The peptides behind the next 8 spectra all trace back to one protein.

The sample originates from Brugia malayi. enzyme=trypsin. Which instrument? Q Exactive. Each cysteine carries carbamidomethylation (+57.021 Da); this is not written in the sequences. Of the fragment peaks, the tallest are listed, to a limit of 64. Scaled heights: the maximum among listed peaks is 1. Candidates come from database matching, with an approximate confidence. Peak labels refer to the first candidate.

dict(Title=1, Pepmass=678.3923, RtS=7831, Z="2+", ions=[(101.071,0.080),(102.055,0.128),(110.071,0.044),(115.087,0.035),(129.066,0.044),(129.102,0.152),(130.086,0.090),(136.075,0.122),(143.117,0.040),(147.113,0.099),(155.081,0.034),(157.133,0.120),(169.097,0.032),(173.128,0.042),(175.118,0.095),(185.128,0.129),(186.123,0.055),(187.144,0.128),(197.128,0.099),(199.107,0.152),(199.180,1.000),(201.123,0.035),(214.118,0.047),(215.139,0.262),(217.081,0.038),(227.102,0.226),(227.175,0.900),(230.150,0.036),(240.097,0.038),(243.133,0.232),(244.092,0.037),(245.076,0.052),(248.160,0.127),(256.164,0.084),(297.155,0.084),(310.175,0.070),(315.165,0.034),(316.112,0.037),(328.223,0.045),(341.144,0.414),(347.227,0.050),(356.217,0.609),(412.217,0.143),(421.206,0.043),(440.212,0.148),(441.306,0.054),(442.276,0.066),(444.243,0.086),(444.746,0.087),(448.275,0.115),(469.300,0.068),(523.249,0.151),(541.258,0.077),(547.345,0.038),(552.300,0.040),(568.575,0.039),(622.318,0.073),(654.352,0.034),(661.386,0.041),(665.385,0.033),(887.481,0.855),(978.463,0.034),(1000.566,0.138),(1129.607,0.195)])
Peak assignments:
* 147.113 = y1+
* 248.160 = y2+
* 347.227 = y3+
* 448.275 = y4+
* 547.345 = y5+
* 661.386 = y6+
* 887.481 = y8+
* 444.243 = y8++
* 1000.566 = y9+
* 1129.607 = y10+
* 227.175 = b2+
* 356.217 = b3+
* 469.300 = b4+
* 129.102 = y1-H2O+
* 130.086 = y1-NH3+
* 230.150 = y2-H2O+
* 199.180 = a2+
* 328.223 = a3+
* 441.306 = a4+
* 173.128 = int(VT-CO)
* 186.123 = int(NV-CO)
* 199.107 = int(PE-CO)
* 201.123 = int(VT)
* 214.118 = int(NV)
* 215.139 = int(LE-CO)
* 227.102 = int(PE)
* 243.133 = int(LE)
* 244.092 = int(EN)
* 297.155 = int(NVT-H2O)
* 315.165 = int(NVT)
* 341.144 = int(PEN)
* 440.212 = int(PENV)
* 541.258 = int(PENVT)
* 102.055 = imm(E)
* 444.746 = y8++ 13C
Top candidate: ILEIPENVTVTK (confident)

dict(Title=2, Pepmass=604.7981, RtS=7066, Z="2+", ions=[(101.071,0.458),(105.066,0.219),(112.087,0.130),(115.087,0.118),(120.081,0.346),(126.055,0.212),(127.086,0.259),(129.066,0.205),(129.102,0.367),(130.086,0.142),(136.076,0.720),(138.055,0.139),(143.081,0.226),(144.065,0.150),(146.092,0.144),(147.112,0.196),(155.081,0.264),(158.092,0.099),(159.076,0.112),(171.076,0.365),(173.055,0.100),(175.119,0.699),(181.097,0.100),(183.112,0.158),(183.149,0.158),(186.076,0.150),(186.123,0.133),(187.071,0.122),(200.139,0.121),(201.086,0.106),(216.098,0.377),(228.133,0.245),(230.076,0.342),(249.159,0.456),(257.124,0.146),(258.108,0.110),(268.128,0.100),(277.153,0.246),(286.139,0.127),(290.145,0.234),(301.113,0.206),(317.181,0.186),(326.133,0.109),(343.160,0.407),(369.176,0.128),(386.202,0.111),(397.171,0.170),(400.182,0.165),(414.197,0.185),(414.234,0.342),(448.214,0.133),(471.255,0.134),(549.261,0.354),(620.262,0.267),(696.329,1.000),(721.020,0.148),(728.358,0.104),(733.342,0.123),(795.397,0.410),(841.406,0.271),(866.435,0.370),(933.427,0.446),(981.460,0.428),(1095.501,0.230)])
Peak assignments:
* 175.119 = y1+
* 290.145 = y2+
* 448.214 = y4+
* 549.261 = y5+
* 696.329 = y6+
* 795.397 = y7+
* 866.435 = y8+
* 981.460 = y9+
* 1095.501 = y10+
* 228.133 = b2+
* 343.160 = b3+
* 414.197 = b4+
* 158.092 = y1-NH3+
* 326.133 = b3-NH3+
* 397.171 = b4-NH3+
* 200.139 = a2+
* 386.202 = a4+
* 286.139 = int(DAV)
* 301.113 = int(NDA)
* 400.182 = int(NDAV)
* 112.087 = imm(R-NH3)
* 120.081 = imm(F)
Top candidate: INDAVFTGTDR (confident)

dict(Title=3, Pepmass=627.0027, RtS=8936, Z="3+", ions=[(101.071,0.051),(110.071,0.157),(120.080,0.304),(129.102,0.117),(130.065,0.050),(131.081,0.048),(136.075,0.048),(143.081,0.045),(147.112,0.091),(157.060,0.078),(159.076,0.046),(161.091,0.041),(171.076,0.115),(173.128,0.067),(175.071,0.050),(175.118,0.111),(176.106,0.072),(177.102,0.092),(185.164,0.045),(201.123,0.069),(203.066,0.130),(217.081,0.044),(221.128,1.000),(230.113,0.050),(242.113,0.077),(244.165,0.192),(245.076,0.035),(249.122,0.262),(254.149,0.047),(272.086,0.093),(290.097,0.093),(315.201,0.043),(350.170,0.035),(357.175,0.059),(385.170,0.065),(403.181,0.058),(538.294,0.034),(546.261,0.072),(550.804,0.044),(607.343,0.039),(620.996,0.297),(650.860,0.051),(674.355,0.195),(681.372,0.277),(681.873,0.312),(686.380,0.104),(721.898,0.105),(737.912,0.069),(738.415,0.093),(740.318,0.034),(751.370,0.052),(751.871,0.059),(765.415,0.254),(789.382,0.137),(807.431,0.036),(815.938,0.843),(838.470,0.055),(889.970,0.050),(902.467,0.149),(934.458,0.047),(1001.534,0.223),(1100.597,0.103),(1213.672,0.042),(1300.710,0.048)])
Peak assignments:
* 175.118 = y1+
* 546.261 = y4+
* 674.355 = y5+
* 789.382 = y6+
* 902.467 = y7+
* 1001.534 = y8+
* 1100.597 = y9+
* 550.804 = y9++
* 607.343 = y10++
* 1300.710 = y11+
* 650.860 = y11++
* 686.380 = y12++
* 721.898 = y13++
* 765.415 = y14++
* 815.938 = y15++
* 249.122 = b2+
* 350.170 = b3+
* 807.431 = y15-NH3++
* 221.128 = a2+
* 620.996 = precursor-H2O+++
* 131.081 = int(SA-CO)
* 143.081 = int(AA)
* 159.076 = int(SA)
* 173.128 = int(SL-CO)
* 201.123 = int(SL)
* 230.113 = int(SAA)
* 101.071 = imm(Q)
* 120.080 = imm(F)
Top candidate: TFTSAASLVVLDKQNER (confident)

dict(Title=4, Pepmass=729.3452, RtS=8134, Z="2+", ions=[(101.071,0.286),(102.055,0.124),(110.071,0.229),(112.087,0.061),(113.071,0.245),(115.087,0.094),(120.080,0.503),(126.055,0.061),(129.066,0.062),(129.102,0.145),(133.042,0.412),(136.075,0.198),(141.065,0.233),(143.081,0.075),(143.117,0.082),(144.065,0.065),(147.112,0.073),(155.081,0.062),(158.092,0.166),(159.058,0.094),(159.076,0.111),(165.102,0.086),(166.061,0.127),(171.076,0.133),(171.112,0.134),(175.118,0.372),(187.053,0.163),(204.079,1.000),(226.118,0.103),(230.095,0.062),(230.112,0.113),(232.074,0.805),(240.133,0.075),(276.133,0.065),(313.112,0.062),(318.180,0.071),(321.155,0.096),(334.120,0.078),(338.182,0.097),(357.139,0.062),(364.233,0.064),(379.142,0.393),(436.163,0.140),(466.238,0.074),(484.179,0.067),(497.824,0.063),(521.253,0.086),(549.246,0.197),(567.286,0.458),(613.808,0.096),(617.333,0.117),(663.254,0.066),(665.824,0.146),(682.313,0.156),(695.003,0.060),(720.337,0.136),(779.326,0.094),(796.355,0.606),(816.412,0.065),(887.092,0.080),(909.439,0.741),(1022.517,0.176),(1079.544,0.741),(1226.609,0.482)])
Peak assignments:
* 175.118 = y1+
* 338.182 = y2+
* 466.238 = y3+
* 567.286 = y4+
* 682.313 = y5+
* 796.355 = y6+
* 909.439 = y7+
* 1022.517 = y8+
* 1079.544 = y9+
* 1226.609 = y10+
* 613.808 = y10++
* 232.074 = b2+
* 379.142 = b3+
* 436.163 = b4+
* 549.246 = b5+
* 158.092 = y1-NH3+
* 321.155 = y2-NH3+
* 779.326 = y6-NH3+
* 133.042 = a1+
* 204.079 = a2+
* 521.253 = a5+
* 720.337 = precursor-H2O++
* 143.117 = int(GL-CO)
* 171.112 = int(GL)
* 230.112 = int(TQ)
* 276.133 = int(AFG)
* 318.180 = int(FGL)
* 101.071 = imm(Q)
* 112.087 = imm(R-NH3)
* 120.080 = imm(F)
* 136.075 = imm(Y)
Top candidate: CAFGLINDTQYR (confident)

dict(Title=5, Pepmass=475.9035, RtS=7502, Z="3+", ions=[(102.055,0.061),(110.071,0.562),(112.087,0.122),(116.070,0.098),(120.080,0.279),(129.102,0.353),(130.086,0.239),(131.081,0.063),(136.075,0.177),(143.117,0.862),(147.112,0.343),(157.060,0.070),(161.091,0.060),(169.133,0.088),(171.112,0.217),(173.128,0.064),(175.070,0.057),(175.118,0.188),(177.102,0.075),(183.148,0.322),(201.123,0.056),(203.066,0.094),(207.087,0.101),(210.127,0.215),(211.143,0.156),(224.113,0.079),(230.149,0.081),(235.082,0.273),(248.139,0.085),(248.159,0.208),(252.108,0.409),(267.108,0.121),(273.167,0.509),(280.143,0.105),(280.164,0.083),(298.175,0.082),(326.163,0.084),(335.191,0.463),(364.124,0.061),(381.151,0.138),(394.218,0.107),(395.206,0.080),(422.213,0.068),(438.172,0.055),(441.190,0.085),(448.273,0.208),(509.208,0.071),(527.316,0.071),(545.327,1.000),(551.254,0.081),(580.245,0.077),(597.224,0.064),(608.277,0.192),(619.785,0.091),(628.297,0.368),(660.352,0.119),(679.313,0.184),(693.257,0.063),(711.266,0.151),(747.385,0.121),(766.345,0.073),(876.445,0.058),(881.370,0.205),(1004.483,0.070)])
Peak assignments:
* 147.112 = y1+
* 248.159 = y2+
* 335.191 = y3+
* 448.273 = y4+
* 545.327 = y5+
* 273.167 = y5++
* 660.352 = y6+
* 747.385 = y7+
* 1004.483 = y10+
* 628.297 = y12++
* 171.112 = b2+
* 422.213 = b4+
* 551.254 = b5+
* 608.277 = b6+
* 679.313 = b7+
* 766.345 = b8+
* 881.370 = b9+
* 441.190 = b9++
* 129.102 = y1-H2O+
* 130.086 = y1-NH3+
* 230.149 = y2-H2O+
* 116.070 = y2-NH3++
* 527.316 = y5-H2O+
* 619.785 = y12-NH3++
* 143.117 = a2+
* 394.218 = a4+
* 173.128 = int(LS-CO)
* 175.070 = int(SD-CO)
* 183.148 = int(PL-CO)
* 201.123 = int(LS)
* 203.066 = int(SD)
* 211.143 = int(PL)
* 224.113 = int(NH-CO)
* 252.108 = int(NH)
* 267.108 = int(HE)
* 280.164 = int(PLS-H2O)
* 298.175 = int(PLS)
* 381.151 = int(NHE)
* 438.172 = int(NHEG)
* 102.055 = imm(E)
* 110.071 = imm(H)
Top candidate: AVNHEGASDPLSTK (confident)

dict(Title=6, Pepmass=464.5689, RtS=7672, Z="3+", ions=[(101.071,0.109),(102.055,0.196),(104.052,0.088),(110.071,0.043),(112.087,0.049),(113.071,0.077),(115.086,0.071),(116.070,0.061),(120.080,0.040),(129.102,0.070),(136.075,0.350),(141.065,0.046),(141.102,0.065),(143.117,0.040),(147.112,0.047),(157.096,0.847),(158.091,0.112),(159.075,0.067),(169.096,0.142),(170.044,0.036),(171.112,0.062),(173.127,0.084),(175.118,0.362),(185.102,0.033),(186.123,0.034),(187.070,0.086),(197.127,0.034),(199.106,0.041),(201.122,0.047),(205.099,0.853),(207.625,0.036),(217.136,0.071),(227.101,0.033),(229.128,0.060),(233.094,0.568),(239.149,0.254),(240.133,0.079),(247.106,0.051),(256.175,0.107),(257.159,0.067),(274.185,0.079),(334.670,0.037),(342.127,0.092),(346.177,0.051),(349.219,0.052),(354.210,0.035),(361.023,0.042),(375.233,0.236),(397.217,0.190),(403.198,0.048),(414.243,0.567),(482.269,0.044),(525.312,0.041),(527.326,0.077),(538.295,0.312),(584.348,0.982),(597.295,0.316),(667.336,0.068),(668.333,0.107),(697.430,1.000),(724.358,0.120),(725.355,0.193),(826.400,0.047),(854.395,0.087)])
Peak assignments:
* 175.118 = y1+
* 274.185 = y2+
* 375.233 = y3+
* 538.295 = y4+
* 667.336 = y5+
* 724.358 = y6+
* 256.175 = b2+
* 482.269 = b4+
* 597.295 = b5+
* 668.333 = b6+
* 334.670 = b6++
* 725.355 = b7+
* 854.395 = b8+
* 158.091 = y1-NH3+
* 257.159 = y2-NH3+
* 239.149 = b2-NH3+
* 120.080 = b2-NH3++
* 826.400 = a8+
* 342.127 = int(PED)
* 102.055 = imm(E)
* 112.087 = imm(R-NH3)
* 136.075 = imm(Y)
Top candidate: VRPEDAGEYTVR (confident)
Likely interfering peptide: TMIGLPAAR/2 at m/z 465.27, with b2+ 233.094, b3+ 346.177, b4+ 403.198, y4+ 414.243, y5+ 527.326, y6+ 584.348, y7+ 697.430

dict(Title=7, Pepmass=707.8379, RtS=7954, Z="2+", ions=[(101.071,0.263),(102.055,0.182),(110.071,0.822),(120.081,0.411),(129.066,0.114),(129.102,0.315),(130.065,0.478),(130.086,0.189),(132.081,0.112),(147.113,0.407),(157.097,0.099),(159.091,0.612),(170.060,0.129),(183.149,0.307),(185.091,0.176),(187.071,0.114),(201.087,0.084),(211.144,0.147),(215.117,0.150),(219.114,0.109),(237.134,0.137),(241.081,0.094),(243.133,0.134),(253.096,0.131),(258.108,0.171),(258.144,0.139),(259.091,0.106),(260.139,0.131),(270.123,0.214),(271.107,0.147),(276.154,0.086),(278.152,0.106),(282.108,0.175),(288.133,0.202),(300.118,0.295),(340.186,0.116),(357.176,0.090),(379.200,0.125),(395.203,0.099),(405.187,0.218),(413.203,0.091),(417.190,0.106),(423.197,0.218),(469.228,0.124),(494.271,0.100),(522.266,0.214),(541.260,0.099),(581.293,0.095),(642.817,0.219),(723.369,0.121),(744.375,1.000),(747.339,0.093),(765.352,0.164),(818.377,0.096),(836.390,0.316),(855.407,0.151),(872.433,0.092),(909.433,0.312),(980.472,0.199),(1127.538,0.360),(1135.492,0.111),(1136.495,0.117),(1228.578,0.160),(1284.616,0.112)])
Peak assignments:
* 147.113 = y1+
* 278.152 = y2+
* 379.200 = y3+
* 581.293 = y5+
* 723.369 = y7+
* 909.433 = y9+
* 980.472 = y10+
* 1127.538 = y11+
* 1228.578 = y12+
* 288.133 = b2+
* 129.102 = y1-H2O+
* 130.086 = y1-NH3+
* 270.123 = b2-H2O+
* 417.190 = b3-H2O+
* 260.139 = a2+
* 258.108 = int(AGE)
* 102.055 = imm(E)
* 120.081 = imm(F)
* 159.091 = imm(W)
Top candidate: WTFAGEAATTTMK (confident)

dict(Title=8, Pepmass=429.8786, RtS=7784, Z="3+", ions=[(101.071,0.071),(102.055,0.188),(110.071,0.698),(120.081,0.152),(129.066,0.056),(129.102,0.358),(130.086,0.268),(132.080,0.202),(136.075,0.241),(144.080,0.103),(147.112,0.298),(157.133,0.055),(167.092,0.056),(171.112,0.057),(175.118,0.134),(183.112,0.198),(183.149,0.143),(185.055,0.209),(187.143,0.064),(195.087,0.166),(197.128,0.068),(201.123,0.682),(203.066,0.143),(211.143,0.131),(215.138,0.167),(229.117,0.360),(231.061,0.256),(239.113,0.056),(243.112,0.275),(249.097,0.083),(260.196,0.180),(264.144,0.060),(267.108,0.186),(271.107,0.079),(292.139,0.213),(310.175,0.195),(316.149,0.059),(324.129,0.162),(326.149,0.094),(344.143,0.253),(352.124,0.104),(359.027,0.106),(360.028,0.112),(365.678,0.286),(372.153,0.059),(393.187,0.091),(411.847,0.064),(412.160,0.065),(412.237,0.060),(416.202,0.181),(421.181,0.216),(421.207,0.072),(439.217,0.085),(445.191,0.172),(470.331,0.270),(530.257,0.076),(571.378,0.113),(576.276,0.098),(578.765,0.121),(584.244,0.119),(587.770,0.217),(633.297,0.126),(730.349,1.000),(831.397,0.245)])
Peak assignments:
* 147.112 = y1+
* 310.175 = y2+
* 439.217 = y3+
* 576.276 = y4+
* 633.297 = y5+
* 730.349 = y6+
* 365.678 = y6++
* 831.397 = y7+
* 416.202 = y7++
* 530.257 = y9++
* 587.770 = y10++
* 229.117 = b2+
* 344.143 = b3+
* 129.102 = y1-H2O+
* 130.086 = y1-NH3+
* 421.207 = y3-H2O+
* 578.765 = y10-H2O++
* 201.123 = a2+
* 316.149 = a3+
* 167.092 = int(GH-CO)
* 187.143 = int(LT-CO)
* 195.087 = int(GH)
* 197.128 = int(LT-H2O)
* 203.066 = int(DD-CO)
* 215.138 = int(LT)
* 231.061 = int(DD)
* 239.113 = int(HE-CO)
* 249.097 = int(HE-H2O)
* 267.108 = int(HE)
* 292.139 = int(PGH)
* 324.129 = int(GHE)
* 393.187 = int(TPGH)
* 421.181 = int(PGHE)
* 445.191 = int(DDLT)
* 584.244 = int(PGHEY)
* 102.055 = imm(E)
* 110.071 = imm(H)
* 136.075 = imm(Y)
Top candidate: IDDLTPGHEYK (confident)

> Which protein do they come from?
non-specific serine/threonine protein kinase (bma-unc-22, A0A0K0JSP5).